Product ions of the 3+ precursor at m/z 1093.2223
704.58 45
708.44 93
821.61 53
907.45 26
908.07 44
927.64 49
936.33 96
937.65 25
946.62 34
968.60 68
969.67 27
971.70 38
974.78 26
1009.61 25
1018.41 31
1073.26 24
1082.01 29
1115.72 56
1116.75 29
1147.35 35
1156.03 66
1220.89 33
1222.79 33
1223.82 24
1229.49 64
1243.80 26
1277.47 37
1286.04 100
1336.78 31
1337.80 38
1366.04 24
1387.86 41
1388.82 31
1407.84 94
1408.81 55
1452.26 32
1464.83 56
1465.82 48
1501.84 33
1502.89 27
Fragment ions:
mz,ion
1286.04,b23^2+
936.33,y15^2+
1407.84,b12
708.44,y4
968.60,y6
1156.03,b21^2+
1229.49,b22^2+
1115.72,y7
1464.83,b13
1408.81,b12 13C
821.61,y5
1465.82,b13 13C
704.58,b12^2+
1387.86,y10
971.70,y16^2+
1222.79,b10
1501.84,y11
1336.78,b11
1018.41,b19^2+
1388.82,y10 13C
1116.75,y7 13C
1082.01,b20^2+
969.67,y6 13C
1502.89,y11 13C
974.78,b18^2+
1243.80,y8
907.45,y14^2+
1223.82,b10 13C
1366.04,b24^2+
1073.26,b20-18^2+
Matches:
* [+229.1629]-HTGPGILS[+27.9949]MANAGPNTNGSQFFIC[+57.0215]TAK[+229.1629]	0.70
* [+229.1629]-HT[+27.9949]GPGILSMANAGPNTNGSQFFIC[+57.0215]TAK[+229.1629]	0.10
* something else	0.20
The peaks do not settle the modification site.
Neutral mass: 3276.645 Da

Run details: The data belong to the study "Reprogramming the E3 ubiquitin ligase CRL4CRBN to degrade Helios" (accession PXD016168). Sample from Homo sapiens. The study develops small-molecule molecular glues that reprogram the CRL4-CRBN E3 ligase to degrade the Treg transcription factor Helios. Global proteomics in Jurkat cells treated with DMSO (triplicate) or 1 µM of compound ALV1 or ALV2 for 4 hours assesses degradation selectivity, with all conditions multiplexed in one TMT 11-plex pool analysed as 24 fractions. Sample details: run type: fraction series; strain: Jurkat; material: cells; health: T-cell acute lymphoblastic leukemia cell line; time: 4 hours; tmt channels: vehicle (DMSO) x3, ALV1 1 µM, ALV2 1 µM; fraction: 17. Digestion was done with trypsin. Acquisition details: instrument Orbitrap Fusion Lumos, fragmentation CID. Fragment masses are of low resolution, good to about 0.5 m/z.